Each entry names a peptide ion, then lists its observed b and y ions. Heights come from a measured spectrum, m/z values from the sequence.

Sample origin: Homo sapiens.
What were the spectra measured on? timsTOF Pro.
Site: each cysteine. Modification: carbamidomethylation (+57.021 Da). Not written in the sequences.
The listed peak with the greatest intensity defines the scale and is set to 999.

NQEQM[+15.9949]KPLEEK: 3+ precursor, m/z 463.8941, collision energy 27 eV
243.109 = 800 b2+
276.155 = 800 y2+
372.151 = 416 b3+
405.198 = 378 y3+
445.736 = 448 y7++
509.766 = 77 y8++
518.282 = 173 y4+
557.763 = 371 b9++
574.287 = 301 y9++
615.335 = 999 y5+
638.316 = 410 y10++
647.245 = 301 b5+
743.430 = 327 y6+
775.340 = 269 b6+
890.465 = 64 y7+
1018.524 = 64 y8+

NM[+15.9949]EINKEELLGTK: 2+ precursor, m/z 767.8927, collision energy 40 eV
248.160 = 204 y2+
262.086 = 708 b2+
305.182 = 863 y3+
391.128 = 718 b3+
418.266 = 999 y4+
504.212 = 553 b4+
531.350 = 107 y5+
618.255 = 340 b5+
660.393 = 213 y6+
789.435 = 902 y7+
875.393 = 504 b7+
917.530 = 378 y8+
1031.573 = 388 y9+
1117.519 = 320 b9+
1144.657 = 262 y10+

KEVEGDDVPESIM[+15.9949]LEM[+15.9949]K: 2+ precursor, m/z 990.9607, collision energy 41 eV
258.145 = 999 b2+
294.148 = 714 y2+
357.213 = 623 b3+
423.191 = 779 y3+
486.256 = 467 b4+
536.275 = 597 y4+
543.277 = 779 b5+
658.304 = 558 b6+
683.310 = 311 y5+
773.331 = 856 b7+
872.400 = 363 b8+
883.426 = 467 y7+
969.452 = 130 b9+
1098.495 = 493 b10+
1109.522 = 130 y9+
1298.611 = 285 b12+

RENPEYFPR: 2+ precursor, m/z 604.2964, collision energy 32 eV
286.151 = 826 b2+
400.194 = 555 b3+
497.247 = 999 b4+
582.303 = 851 y4+
626.289 = 913 b5+
789.353 = 542 b6+
808.399 = 925 y6+
922.442 = 641 y7+
936.421 = 641 b7+
1051.484 = 530 y8+

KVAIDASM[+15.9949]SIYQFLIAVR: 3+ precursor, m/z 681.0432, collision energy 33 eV
274.187 = 362 y2+
345.224 = 865 y3+
412.292 = 472 b4+
458.309 = 732 y4+
505.295 = 708 y8++
527.319 = 181 b5+
571.393 = 999 y5+
598.356 = 480 b6+
662.334 = 370 b12++
685.388 = 197 b7+
718.461 = 566 y6+
832.423 = 338 b8+
846.520 = 401 y7+
919.455 = 346 b9+
957.014 = 401 y17++
1009.583 = 621 y8+
1032.539 = 299 b10+
1323.661 = 173 b12+

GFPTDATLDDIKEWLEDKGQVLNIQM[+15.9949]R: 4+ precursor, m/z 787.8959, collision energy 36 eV
302.150 = 528 b3+
322.154 = 650 y2+
445.250 = 97 y7++
450.213 = 390 y3+
509.279 = 97 y8++
518.225 = 560 b5+
563.297 = 333 y4+
601.837 = 763 y10++
659.351 = 260 y11++
677.340 = 999 y5+
690.309 = 300 b7+
723.872 = 374 y12++
780.414 = 414 y13++
790.424 = 114 y6+
803.393 = 325 b8+
873.454 = 284 y14++
889.492 = 406 y7+
916.441 = 536 b16++
937.975 = 853 y15++
1002.023 = 414 y16++
1017.551 = 195 y8+
1033.447 = 292 b10+
1058.565 = 471 y17++
1066.513 = 528 b19++
1074.572 = 325 y9+
1116.078 = 812 y18++
1146.531 = 227 b11+
1173.592 = 309 y19++
1230.134 = 179 y20++
1280.657 = 366 y21++

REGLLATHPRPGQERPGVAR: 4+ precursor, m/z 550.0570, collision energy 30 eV
246.156 = 219 y2+
286.151 = 447 b2+
343.172 = 514 b3+
402.246 = 542 y4+
439.746 = 923 b8++
456.257 = 742 b4+
485.265 = 676 y9++
499.299 = 999 y5+
533.791 = 609 y10++
566.323 = 723 b10++
569.341 = 476 b5+
640.378 = 599 b6+
643.360 = 457 b12++
660.368 = 476 y12++
741.425 = 419 b7+
771.910 = 647 b14++
779.422 = 266 y14++
878.484 = 342 b8+

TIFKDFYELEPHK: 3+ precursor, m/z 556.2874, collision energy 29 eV
284.172 = 380 y2+
312.179 = 355 y5++
381.224 = 999 y3+
490.302 = 207 b4+
510.267 = 399 y4+
589.280 = 303 y9++
605.329 = 336 b5+
623.351 = 984 y5+
653.327 = 312 y10++
726.862 = 346 y11++
752.394 = 634 y6+
752.398 = 370 b6+
783.404 = 351 y12++
915.457 = 346 y7+
915.461 = 163 b7+
1044.504 = 173 b8+
1062.526 = 384 y8+
1177.552 = 130 y9+

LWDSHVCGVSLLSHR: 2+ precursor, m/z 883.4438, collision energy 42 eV
512.294 = 868 y4+
639.289 = 868 b5+
712.410 = 557 y6+
738.357 = 672 b6+
811.478 = 377 y7+
868.500 = 426 y8+
898.388 = 344 b7+
1028.531 = 737 y9+
1054.477 = 999 b9+
1127.599 = 639 y10+
1141.510 = 164 b10+
1264.658 = 180 y11+

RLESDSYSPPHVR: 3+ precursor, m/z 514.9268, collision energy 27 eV
254.653 = 277 y4++
270.192 = 339 b2+
274.187 = 287 y2+
303.180 = 497 y5++
346.696 = 335 y6++
399.235 = 325 b3+
411.246 = 220 y3+
469.714 = 306 b8++
486.267 = 220 b4+
508.299 = 774 y4+
601.294 = 473 b5+
605.352 = 999 y5+
635.297 = 244 b11++
637.294 = 234 y11++
688.326 = 454 b6+
692.384 = 282 y6+
851.389 = 249 b7+
855.447 = 201 y7+
938.421 = 397 b8+

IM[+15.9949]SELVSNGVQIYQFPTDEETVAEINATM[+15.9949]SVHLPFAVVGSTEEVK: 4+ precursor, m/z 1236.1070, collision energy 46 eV
375.224 = 180 y3+
477.201 = 273 b4+
504.266 = 428 y4+
590.285 = 782 b5+
605.314 = 285 y5+
689.354 = 999 b6+
749.368 = 316 y7+
776.386 = 285 b7+
848.436 = 62 y8+
849.957 = 490 y16++
890.429 = 385 b8+
923.474 = 440 y17++
947.450 = 130 b9+
973.998 = 329 y18++
1046.519 = 205 b10+
1066.538 = 496 y20++
1174.577 = 304 b11+
1187.602 = 310 y22++
1223.120 = 261 y23++
1262.663 = 130 y12+
1323.178 = 509 y25++
1375.747 = 143 y13+
1387.699 = 478 y26++
1450.725 = 354 b13+
1578.783 = 68 b14+
1608.784 = 385 y30++

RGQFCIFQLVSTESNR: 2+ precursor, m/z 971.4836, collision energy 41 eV
376.194 = 560 y3+
489.257 = 461 b4+
505.237 = 648 y4+
606.284 = 252 y5+
649.287 = 110 b5+
693.316 = 362 y6+
762.372 = 110 b6+
792.385 = 999 y7+
905.469 = 604 y8+
909.440 = 121 b7+
1037.499 = 274 b8+
1150.583 = 252 b9+
1249.651 = 241 b10+